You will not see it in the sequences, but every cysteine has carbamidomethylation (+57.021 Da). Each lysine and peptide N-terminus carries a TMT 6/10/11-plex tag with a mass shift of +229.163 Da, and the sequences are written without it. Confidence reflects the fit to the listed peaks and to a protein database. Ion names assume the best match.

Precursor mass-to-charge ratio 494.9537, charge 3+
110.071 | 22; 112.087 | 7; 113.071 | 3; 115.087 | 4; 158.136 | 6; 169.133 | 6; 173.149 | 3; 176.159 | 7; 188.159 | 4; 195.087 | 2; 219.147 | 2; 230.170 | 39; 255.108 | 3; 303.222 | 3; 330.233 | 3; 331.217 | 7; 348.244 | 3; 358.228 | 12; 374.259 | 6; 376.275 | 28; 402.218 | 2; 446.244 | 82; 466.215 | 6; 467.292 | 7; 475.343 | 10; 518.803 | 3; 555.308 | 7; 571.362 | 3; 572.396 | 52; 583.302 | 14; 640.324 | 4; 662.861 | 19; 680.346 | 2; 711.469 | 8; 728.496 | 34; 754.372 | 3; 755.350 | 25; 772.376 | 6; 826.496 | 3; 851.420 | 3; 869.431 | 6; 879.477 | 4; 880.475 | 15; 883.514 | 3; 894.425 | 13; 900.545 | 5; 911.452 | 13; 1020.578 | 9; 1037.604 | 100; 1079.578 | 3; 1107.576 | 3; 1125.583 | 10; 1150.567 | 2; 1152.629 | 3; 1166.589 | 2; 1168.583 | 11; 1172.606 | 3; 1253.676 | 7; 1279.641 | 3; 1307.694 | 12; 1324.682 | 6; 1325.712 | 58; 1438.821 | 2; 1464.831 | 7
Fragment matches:
| m/z | ion |
|---|---|
| 376.275 | y1+ |
| 475.343 | y2+ |
| 572.396 | y3+ |
| 728.496 | y4+ |
| 900.545 | y6+ |
| 1037.604 | y7+ |
| 1152.629 | y8+ |
| 331.217 | b1+ |
| 446.244 | b2+ |
| 583.302 | b3+ |
| 640.324 | b4+ |
| 755.350 | b5+ |
| 911.452 | b6+ |
| 1107.576 | b8+ |
| 711.469 | y4-NH3+ |
| 826.496 | y5-NH3+ |
| 883.514 | y6-NH3+ |
| 1020.578 | y7-NH3+ |
| 894.425 | b6-NH3+ |
| 303.222 | a1+ |
| 555.308 | a3+ |
| 1079.578 | a8+ |
| 195.087 | internal HG |
| 466.215 | internal HGDR |
| 110.071 | immonium H |
| 112.087 | immonium R-NH3 |
| 230.170 | tag ion |
Assignment: TDHGDRPVK
Match confidence: almost certain, 99%
Modified residues: only the fixed ones; Formula: C58[13C]8H109N17[15N]2O19; Precursor error: +2.5 ppm; Matched intensity: 66%; Backbone bonds with an ion: 8 of 8; Order not fixed by the main ion series: none

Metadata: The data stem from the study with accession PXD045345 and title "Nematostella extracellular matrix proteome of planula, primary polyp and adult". The origin of the sample is Nematostella vectensis. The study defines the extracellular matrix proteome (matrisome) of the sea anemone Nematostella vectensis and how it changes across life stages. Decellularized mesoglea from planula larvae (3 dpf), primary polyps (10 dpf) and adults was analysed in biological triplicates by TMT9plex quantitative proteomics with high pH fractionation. The sample: material: decellularized mesoglea (extracellular matrix). Digestion of the proteins employed trypsin. The experiment used Q Exactive as its mass spectrometer.